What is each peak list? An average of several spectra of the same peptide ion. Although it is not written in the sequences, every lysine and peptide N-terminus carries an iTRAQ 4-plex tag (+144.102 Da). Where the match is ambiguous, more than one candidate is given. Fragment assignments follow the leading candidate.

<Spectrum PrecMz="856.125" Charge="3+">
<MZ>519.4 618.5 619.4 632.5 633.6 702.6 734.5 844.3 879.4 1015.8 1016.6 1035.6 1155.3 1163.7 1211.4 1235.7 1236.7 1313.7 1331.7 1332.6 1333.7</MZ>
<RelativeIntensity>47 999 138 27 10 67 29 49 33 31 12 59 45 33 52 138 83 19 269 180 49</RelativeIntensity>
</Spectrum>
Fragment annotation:
1331.7 → y11
1235.7 → b8
1236.7 → b8 13C
519.4 → y3
1155.3 → y18^2
1163.7 → y9
632.5 → y4
633.6 → y4 13C
Sequence: LVSQKFEDPAEGEDTLVEK
Confidence in the match: 90%
Theoretical neutral mass: 2565.3539 Da
Bonds covered: 5 of 18
Protein's organism: Arabidopsis thaliana

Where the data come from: Sample from Arabidopsis thaliana. These are CID spectra. Fragments were measured at unit resolution, so match them within 0.5 m/z.